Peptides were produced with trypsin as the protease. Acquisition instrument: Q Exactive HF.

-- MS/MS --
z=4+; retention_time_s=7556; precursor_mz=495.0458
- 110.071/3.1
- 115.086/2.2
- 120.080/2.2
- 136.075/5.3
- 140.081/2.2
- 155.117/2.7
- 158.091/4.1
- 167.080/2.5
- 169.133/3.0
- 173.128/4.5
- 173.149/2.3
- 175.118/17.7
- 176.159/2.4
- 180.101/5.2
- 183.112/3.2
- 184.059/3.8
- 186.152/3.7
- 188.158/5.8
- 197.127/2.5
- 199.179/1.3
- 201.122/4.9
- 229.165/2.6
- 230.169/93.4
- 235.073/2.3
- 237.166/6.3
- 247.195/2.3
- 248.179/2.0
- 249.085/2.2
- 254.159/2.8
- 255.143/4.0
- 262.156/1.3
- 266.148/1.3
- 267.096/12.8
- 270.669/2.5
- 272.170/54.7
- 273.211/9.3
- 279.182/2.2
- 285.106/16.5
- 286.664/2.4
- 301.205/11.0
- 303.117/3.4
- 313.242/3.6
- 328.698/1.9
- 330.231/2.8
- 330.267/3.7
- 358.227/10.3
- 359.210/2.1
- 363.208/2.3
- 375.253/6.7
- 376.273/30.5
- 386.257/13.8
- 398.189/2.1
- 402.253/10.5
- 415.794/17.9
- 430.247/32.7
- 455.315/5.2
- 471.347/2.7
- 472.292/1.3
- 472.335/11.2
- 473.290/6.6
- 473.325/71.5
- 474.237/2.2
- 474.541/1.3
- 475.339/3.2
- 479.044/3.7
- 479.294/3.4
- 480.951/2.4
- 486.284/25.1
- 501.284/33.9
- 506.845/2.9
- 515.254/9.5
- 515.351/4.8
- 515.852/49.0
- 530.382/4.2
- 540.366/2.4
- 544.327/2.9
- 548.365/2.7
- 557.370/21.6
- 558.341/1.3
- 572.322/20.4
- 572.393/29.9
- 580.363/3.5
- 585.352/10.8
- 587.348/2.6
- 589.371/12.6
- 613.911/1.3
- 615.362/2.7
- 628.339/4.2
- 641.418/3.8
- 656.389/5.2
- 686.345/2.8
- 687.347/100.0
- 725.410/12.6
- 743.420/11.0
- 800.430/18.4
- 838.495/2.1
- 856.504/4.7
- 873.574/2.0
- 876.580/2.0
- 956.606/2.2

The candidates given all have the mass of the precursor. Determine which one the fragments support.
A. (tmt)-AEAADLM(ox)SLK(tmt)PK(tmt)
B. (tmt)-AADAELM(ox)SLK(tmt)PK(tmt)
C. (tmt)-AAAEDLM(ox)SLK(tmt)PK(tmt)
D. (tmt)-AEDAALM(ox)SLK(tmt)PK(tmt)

(tmt)-AEAADLM(ox)SLK(tmt)PK(tmt) (A). Ion matches (b and y): 13 for A, 10 for B, 11 for C and 11 for D.

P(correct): 99%
Explained peaks: 173.128: int(SL-CO) | 183.112: int(SL-H2O) | 201.122: int(SL) | 230.169: tag ion | 235.073: int(M(ox)S) | 237.166: y2^2 | 273.211: a1 | 301.205: b1 | 376.273: y1 | 402.253: a2 | 415.794: y3^2 | 430.247: b2 | 455.315: y2-H2O | 471.347: int(LK(tmt)) | 472.335: y4^2 | 473.290: a3 | 473.325: y2 | 479.044: precursor-CH4SO^4 | 479.294: precursor-CH4SO^4 M+1 | 501.284: b3 | 506.845: y5-H2O^2 | 515.852: y5^2 | 544.327: a4 | 557.370: y6-CH4SO^2 | 572.322: b4 | 580.363: y6-H2O^2 | 589.371: y6^2 | 687.347: b5 | 800.430: b6